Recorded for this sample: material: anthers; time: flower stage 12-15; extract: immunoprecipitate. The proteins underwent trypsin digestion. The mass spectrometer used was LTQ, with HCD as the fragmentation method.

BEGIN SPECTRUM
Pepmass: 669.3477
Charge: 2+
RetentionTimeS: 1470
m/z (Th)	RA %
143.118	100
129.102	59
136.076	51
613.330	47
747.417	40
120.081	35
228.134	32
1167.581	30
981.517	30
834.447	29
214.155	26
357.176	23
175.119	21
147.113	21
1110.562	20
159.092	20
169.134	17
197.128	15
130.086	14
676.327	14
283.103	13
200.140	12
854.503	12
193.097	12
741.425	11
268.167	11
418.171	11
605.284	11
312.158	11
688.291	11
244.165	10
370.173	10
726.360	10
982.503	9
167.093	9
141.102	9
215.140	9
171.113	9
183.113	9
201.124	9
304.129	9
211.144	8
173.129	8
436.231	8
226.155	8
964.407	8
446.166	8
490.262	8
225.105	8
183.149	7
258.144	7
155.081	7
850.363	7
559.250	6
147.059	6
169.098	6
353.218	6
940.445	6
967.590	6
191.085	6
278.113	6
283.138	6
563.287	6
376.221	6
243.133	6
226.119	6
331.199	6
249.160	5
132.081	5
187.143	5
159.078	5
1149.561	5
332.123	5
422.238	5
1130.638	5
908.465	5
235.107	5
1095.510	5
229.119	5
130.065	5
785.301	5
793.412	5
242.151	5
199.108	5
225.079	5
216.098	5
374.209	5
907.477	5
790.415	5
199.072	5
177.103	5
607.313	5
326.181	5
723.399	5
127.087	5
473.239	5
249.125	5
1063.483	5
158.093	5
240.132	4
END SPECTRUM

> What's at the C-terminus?
That is arginine (R).

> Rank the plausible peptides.
(+57.02)-LGEFSPTINFR
Certainty: 85%
Other contenders: other (confidence 15%)

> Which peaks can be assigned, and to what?
immonium F (120.081), a(1) (143.118), y(1)-NH3 (158.093), b(1) (171.113), y(1) (175.119), a(2) (200.140), b(2) (228.134), b(3) (357.176), y(6)^2 (374.209), y(3) (436.231), y(6) (747.417), y(7) (834.447), y(8) (981.517), y(9) (1110.562), y(10)-H2O (1149.561), y(10) (1167.581)

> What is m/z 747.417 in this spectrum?
m/z 747.417 represents y(6), namely the last 6 residues (PTINFR), charge 1+.

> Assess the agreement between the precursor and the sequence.
Calculated m/z 669.3461 implies an error of +2.5 ppm.

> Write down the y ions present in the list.
y1, y3, y6, y7, y8, y9 and y10.

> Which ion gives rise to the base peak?
m/z 143.118 is a(1): the first residue (L), charge 1+, minus CO.